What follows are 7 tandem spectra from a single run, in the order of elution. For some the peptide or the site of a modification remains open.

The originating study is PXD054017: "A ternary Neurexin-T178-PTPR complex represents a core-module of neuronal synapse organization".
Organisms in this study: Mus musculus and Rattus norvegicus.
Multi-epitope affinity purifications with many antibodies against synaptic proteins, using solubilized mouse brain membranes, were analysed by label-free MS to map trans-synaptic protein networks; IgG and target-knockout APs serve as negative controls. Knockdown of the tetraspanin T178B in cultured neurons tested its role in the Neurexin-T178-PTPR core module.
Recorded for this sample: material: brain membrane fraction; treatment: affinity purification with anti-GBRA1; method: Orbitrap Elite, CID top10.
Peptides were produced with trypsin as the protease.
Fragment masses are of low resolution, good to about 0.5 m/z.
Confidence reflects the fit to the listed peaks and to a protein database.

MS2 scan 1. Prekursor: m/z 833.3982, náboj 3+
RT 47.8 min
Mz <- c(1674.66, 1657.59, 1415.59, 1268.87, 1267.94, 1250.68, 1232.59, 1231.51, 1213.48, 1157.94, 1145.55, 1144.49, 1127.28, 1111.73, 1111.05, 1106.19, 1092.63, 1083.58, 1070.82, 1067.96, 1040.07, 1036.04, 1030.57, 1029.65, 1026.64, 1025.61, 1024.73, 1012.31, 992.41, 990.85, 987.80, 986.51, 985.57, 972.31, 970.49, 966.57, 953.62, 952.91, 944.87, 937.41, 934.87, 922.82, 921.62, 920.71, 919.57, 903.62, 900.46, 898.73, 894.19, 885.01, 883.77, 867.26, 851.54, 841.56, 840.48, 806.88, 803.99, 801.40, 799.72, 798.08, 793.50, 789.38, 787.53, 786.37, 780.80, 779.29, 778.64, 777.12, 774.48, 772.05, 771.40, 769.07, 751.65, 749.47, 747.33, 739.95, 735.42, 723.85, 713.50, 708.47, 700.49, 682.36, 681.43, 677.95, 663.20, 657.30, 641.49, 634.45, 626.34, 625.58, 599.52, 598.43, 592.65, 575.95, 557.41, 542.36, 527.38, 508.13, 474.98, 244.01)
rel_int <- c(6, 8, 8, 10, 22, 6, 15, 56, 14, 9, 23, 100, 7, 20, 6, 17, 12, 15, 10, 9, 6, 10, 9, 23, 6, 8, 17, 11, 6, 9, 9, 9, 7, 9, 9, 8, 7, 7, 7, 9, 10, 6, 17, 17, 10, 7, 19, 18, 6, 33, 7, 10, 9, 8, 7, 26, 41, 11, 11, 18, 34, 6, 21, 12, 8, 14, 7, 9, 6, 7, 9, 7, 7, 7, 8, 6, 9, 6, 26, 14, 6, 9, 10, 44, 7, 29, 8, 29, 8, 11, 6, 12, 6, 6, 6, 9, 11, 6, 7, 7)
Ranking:
* [Formyl]-RVEEDENEDSPSNQKWVLAPK, medium
Peak labels: 1144.49 b_9, 1231.51 b_10, 677.95 y_12 2+, 634.45 y_11 2+, 657.30 b_5, 713.50 y_6, 1145.55 b_9 iso1, 900.46 b_7, 1232.59 b_10 iso1, 1083.58 y_9 or b_18-H2O 2+, 1213.48 b_10-H2O, 708.47 b_12 2+, 786.37 b_6, 1092.63 b_18 2+, 527.38 y_5, 625.58 y_11-H2O 2+, 1036.04 b_17 2+, 542.36 b_4 or y_9 2+, 1157.94 y_20 2+, 735.42 y_13 2+, 986.51 b_16 2+, 1415.59 b_12, 1657.59 b_14, 841.56 y_7

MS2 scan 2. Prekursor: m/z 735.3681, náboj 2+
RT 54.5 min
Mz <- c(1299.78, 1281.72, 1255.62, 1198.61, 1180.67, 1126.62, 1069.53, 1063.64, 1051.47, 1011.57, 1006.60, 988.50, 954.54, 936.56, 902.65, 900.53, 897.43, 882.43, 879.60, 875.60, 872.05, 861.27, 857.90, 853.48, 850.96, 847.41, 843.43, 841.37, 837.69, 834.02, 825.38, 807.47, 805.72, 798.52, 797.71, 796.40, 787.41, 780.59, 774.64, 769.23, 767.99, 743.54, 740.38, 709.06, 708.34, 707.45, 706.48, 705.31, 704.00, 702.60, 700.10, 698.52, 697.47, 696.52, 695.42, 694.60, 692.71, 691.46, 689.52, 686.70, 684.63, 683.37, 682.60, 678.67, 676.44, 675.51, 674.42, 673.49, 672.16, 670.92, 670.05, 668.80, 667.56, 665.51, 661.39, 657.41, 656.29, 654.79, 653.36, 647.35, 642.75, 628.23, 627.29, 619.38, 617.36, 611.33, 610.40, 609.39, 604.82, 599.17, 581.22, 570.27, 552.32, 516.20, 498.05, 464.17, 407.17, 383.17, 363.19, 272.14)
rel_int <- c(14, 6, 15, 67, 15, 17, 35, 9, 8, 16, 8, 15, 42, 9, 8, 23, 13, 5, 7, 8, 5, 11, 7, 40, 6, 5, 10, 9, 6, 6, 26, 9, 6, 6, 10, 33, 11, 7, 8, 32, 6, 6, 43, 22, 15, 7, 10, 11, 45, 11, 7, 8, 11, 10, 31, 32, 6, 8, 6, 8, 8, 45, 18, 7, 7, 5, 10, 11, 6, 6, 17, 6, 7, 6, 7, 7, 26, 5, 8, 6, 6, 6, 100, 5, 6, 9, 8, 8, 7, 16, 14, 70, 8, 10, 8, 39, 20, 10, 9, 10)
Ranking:
* [Carbamidomethyl]-ITEDGTLLYTMR, low
* ITE[Carbamidomethyl]DGTLLYTMR, very low
The doubt is over which residue is modified.
Peak labels under the best match: 570.27 y_4, 1198.61 y_10, 683.37 y_5, 954.54 y_8, 1069.53 y_9, 796.40 y_6, 656.29 b_6-H2O, 900.53 b_8, 407.17 y_3, 897.43 y_7, 787.41 b_7, 272.14 b_2, 516.20 b_4, 383.17 b_3-H2O, 1063.64 b_9, 1051.47 y_9-H2O, 552.32 y_4-H2O, 657.41 b_6-H2O iso1, 1281.72 y_11-H2O, 882.43 b_8-H2O

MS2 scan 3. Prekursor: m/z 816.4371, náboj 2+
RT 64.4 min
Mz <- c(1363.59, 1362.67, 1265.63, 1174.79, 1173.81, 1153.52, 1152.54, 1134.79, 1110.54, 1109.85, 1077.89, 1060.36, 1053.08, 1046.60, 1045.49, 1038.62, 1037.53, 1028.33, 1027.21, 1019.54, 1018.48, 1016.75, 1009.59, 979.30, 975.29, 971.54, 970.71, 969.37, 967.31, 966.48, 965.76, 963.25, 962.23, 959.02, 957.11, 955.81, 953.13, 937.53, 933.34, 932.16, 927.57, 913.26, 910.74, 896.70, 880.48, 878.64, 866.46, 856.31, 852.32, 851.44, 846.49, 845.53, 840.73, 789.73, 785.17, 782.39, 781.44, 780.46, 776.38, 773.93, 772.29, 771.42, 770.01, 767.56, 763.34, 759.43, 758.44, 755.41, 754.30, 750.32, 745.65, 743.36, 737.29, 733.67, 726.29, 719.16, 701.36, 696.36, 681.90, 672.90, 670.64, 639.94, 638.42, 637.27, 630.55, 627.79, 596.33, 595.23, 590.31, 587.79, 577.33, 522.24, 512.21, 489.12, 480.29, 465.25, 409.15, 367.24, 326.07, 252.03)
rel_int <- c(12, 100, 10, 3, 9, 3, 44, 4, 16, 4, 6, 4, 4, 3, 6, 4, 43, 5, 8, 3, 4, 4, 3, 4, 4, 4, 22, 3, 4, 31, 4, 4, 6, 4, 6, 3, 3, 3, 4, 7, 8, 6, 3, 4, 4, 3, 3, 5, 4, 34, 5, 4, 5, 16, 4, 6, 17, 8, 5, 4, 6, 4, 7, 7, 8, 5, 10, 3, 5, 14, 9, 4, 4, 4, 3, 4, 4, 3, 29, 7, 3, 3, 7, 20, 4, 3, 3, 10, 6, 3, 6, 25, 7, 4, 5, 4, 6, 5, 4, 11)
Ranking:
* [Formyl]-LKPIDADTIDIYAR, fairly high
Bond coverage: 10 of 13
Peak labels: 1362.67 y_12, 1152.54 y_10, 1037.53 y_9, 851.44 y_7, 966.48 y_8, 681.90 y_12 2+, 522.24 y_4, 637.27 y_5, 781.44 b_7, 1110.54 b_10, 750.32 y_6, 1363.59 y_12 iso1, 252.03 b_2-H2O, 1265.63 y_11, 595.23 b_5, 763.34 b_7-H2O, 782.39 b_7 iso1, 577.33 b_5-H2O, 409.15 y_3, 480.29 b_4, 367.24 b_3, 852.32 y_7 iso1, 967.31 y_8 iso1, 1038.62 y_9 iso1, 1153.52 y_10 iso1, 596.33 b_5 iso1

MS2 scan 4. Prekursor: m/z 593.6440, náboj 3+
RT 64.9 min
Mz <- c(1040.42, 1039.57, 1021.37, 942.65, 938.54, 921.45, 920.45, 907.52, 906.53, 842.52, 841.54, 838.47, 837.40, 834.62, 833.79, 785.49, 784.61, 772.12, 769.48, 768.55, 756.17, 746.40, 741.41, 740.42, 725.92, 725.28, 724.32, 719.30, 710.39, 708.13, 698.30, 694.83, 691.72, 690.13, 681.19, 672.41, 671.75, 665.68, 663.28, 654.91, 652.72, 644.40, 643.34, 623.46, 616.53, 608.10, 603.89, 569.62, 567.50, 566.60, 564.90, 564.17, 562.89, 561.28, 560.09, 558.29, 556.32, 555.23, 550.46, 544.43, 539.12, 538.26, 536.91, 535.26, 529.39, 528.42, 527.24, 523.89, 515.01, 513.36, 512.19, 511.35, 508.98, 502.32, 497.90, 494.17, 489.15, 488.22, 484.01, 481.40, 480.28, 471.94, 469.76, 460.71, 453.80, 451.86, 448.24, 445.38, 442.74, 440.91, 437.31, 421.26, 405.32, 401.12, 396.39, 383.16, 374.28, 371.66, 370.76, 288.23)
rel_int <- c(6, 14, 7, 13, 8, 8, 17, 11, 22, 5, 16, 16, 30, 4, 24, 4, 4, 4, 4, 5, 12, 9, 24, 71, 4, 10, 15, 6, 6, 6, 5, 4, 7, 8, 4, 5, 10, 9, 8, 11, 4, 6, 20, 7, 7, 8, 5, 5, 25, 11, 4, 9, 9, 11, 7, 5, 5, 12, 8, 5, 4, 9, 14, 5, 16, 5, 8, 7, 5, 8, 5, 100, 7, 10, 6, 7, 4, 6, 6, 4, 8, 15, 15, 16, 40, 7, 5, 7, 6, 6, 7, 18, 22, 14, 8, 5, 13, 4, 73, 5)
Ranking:
* [Formyl]-TAEAHWITTPNQLLR, medium
* T[Formyl]AEAHWITTPNQLLR, very low
The doubt is over which residue is modified.
Peak labels under the best match: 511.35 y_4-H2O or b_9-H2O 2+, 370.76 y_6 2+, 740.42 y_6, 837.40 b_7, 741.41 y_6 iso1, 643.34 y_5, 421.26 y_7 2+, 920.45 b_8-H2O, 460.71 b_8-H2O 2+ or y_11 3+, 841.54 y_7, 838.47 b_7 iso1, 529.39 y_4, 471.94 y_8 2+, 724.32 b_6, 469.76 b_8 2+, 401.12 b_4, 1039.57 b_9, 942.65 y_8, 538.26 b_5, 746.40 b_13 2+, 938.54 b_8, 690.13 y_11 2+ or b_12 2+, 921.45 b_8-H2O iso1, 1040.42 b_9 iso1, 644.40 y_5 iso1, 842.52 y_7 iso1, 288.23 y_2, 539.12 b_5 iso1

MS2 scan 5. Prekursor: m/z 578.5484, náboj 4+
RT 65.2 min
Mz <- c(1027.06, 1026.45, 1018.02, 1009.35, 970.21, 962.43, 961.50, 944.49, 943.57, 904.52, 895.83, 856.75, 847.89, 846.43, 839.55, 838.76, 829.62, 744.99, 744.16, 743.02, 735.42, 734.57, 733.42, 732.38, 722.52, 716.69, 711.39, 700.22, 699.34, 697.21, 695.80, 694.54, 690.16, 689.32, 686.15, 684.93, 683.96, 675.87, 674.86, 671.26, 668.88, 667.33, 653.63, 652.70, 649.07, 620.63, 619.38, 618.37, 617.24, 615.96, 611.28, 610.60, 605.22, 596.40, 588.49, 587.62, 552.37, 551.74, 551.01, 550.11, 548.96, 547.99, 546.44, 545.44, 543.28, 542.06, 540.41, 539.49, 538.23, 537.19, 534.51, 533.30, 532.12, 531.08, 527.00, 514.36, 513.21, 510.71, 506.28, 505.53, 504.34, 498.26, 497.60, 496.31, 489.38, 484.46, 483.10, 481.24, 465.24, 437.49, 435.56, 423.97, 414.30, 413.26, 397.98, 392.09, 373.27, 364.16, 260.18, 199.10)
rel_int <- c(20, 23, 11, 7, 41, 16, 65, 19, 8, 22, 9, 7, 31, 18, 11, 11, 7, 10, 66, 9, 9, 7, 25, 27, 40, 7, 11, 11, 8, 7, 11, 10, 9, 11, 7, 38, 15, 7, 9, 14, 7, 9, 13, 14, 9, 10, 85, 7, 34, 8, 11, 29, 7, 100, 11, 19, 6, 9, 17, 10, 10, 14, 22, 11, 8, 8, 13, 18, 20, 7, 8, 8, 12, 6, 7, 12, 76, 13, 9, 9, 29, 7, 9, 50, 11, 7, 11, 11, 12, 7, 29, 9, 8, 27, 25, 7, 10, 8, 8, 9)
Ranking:
* IITHPNFNGNT[Formyl]LDNDIMLIK, low
* [Formyl]-IITHPNFNGNTLDNDIMLIK, very low
* IIT[Formyl]HPNFNGNTLDNDIMLIK, very low
The doubt is over which residue is modified.
Peak labels under the best match: 619.38 b_11 2+, 961.50 y_8, 970.21 b_17 2+, 617.24 y_5, 847.89 b_15 2+, 504.34 y_4, 732.38 y_6, 1026.45 b_18 2+, 904.52 b_16 2+, 944.49 y_8-NH3, 846.43 y_7, 962.43 y_8 iso1, 465.24 b_4, 373.27 y_3, 199.10 a_2, 505.53 y_4 iso1, 260.18 y_2, 943.57 y_8-H2O, 618.37 y_5 iso1

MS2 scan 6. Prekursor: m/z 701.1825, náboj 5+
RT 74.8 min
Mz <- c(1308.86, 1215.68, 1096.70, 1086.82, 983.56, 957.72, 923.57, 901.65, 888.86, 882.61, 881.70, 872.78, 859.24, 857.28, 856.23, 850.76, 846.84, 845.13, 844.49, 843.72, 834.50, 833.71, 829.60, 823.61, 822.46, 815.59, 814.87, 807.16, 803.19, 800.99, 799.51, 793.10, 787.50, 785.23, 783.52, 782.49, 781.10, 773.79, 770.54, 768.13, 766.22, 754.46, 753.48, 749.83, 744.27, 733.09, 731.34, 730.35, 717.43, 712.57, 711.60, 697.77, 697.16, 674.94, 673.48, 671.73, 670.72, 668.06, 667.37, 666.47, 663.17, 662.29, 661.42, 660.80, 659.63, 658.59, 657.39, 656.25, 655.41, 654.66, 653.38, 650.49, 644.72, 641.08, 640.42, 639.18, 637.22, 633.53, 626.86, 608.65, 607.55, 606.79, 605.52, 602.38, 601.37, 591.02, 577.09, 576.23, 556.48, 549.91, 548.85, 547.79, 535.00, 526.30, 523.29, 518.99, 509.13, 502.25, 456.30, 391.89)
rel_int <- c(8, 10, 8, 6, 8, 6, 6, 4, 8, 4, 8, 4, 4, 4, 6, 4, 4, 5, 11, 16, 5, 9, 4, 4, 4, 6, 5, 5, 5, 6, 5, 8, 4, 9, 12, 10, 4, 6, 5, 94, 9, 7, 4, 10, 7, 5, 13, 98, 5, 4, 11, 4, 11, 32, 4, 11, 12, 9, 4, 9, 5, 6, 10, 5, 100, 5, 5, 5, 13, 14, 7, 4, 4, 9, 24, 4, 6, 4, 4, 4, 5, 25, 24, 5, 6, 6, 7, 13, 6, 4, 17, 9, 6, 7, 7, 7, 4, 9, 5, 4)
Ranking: unknown

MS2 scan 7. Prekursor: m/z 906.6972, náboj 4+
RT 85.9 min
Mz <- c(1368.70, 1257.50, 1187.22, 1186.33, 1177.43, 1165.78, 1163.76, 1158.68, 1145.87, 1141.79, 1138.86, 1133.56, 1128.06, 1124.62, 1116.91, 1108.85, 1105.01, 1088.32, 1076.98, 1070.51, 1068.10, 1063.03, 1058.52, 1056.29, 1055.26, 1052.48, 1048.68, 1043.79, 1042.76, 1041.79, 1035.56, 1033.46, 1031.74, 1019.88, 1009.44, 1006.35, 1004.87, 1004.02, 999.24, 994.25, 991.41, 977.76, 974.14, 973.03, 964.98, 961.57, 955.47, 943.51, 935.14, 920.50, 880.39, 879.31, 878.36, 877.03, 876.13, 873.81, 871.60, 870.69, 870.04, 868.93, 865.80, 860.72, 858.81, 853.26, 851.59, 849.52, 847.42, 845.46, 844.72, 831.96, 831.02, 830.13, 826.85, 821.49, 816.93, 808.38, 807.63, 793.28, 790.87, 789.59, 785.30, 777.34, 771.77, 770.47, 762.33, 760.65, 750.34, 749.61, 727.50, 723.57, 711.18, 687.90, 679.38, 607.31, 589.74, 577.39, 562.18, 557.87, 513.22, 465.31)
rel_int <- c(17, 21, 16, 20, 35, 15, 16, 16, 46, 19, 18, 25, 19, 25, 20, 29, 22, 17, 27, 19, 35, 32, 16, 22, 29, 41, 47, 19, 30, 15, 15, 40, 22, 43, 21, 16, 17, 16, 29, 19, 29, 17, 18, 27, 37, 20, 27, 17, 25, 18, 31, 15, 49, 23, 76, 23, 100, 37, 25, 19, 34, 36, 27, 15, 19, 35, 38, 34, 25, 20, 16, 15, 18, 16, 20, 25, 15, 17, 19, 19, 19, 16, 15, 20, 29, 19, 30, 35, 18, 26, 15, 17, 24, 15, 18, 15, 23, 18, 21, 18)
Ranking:
* FTNLC[Carbamidomethyl]LDAVC[Carbamidomethyl]GYLVELQSMSSSVAVQAITGNFK isolated at M+1, medium
* FTN[Deamidated]LC[Carbamidomethyl]LDAVC[Carbamidomethyl]GYLVELQSMSSSVAVQAITGNFK, very low
The extra dalton could be deamidation or an isotope peak.
Peak labels under the best match: 878.36 y_8 or y_17 2+, 1048.68 y_10 or y_20 2+, 1033.46 b_18-H2O 2+, 847.42 b_7-NH3, 749.61 b_6, 1042.76 b_18 2+, 750.34 y_7, 999.24 y_19 2+ or b_17 2+, 679.38 y_6, 1105.01 y_21 2+, 465.31 y_4